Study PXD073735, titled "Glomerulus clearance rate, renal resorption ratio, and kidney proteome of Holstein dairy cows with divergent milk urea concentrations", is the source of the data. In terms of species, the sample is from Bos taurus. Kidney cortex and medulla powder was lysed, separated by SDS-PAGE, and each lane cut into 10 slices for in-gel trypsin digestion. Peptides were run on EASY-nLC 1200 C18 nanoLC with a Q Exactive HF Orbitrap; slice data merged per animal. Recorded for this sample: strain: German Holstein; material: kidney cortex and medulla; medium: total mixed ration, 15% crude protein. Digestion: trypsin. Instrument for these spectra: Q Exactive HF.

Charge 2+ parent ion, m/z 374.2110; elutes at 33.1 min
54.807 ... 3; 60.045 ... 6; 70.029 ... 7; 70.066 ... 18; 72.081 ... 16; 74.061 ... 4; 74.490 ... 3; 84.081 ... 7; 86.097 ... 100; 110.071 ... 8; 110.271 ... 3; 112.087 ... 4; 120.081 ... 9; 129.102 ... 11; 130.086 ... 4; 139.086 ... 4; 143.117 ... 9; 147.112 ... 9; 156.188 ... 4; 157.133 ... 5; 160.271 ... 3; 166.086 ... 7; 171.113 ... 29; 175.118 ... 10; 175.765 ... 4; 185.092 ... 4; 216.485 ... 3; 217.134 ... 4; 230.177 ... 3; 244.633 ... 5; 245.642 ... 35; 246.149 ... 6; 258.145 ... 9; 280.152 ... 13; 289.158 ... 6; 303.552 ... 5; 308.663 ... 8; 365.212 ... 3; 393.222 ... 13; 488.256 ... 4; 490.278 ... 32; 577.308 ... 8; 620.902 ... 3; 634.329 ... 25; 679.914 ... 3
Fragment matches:
m/z 175.118: y1 +R
m/z 393.222: y3 +FA
m/z 490.278: y4 +P
m/z 245.642: y4^2
m/z 577.308: y5 +S
m/z 289.158: y5^2
m/z 634.329: y6 +G
m/z 171.113: b2 +LG
m/z 258.145: b3 +S
m/z 280.152: y5-H2O^2
m/z 308.663: y6-H2O^2
m/z 143.117: a2
m/z 185.092: internal SP
m/z 60.045: imm. S
m/z 70.066: imm. P
m/z 86.097: imm. L/I
m/z 112.087: imm. R-NH3
m/z 120.081: imm. F
Peptide: LGSPFAR
Reliability: 95%
Mods: none
Calculated mass: 746.4075 Da
Error: -0.1 ppm
Explained intensity: 71%
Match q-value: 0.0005
Neutral mass: 746.407 Da